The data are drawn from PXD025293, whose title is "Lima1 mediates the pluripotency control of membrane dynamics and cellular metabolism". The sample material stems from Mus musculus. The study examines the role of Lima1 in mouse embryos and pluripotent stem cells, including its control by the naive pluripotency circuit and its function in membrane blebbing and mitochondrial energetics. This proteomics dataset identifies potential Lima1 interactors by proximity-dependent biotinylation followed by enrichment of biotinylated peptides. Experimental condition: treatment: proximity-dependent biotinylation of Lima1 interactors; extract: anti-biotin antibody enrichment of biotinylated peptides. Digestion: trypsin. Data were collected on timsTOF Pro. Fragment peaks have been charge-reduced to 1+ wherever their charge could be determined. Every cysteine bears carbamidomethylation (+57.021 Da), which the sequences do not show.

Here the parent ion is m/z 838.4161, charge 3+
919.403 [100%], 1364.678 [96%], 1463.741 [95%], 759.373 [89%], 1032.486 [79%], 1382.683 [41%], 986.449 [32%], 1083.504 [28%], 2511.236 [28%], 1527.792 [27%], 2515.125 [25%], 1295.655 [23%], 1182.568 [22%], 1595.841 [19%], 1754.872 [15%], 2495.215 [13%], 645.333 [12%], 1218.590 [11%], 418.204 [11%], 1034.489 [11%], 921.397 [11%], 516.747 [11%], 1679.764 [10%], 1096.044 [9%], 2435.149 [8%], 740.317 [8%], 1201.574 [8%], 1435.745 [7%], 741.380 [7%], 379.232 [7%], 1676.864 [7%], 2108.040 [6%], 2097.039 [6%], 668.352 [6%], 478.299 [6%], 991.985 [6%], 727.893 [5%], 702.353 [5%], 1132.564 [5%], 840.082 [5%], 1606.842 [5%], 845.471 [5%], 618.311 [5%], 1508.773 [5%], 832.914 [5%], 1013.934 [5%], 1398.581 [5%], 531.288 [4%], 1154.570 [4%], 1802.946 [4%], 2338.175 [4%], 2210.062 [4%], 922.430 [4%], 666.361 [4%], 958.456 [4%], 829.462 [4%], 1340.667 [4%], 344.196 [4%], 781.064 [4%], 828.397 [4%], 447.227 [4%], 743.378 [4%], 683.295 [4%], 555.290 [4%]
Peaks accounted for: 418.204 (y3); 531.288 (y4); 645.333 (y5); 702.353 (y6); 759.373 (y7); 919.403 (y8); 1032.486 (y9); 516.747 (y9(2+)); 1218.590 (y11); 1527.792 (y14); 740.317 (b5); 986.449 (b7); 1083.504 (b8); 1182.568 (b9); 1295.655 (b10); 1382.683 (b11); 741.380 (b12(2+)); 1754.872 (b14); 991.985 (b17(2+)); 1364.678 (b11-H2O); 1463.741 (b12-H2O); 958.456 (a7); 1154.570 (a9); 344.196 (int. VFP)
Ranking:
  WHETWVFPVLSVLCGGNLDQR [very strong]
Monoisotopic mass: 2512.2321 Da
From protein: tRNA (32-2'-O)-methyltransferase regulator THADA (Thada, A8C756)
Taxon: Mus musculus
Measured neutral mass: 2512.226 Da
Order not shown by the fragments: W1-W5, V6-F7, D19-R21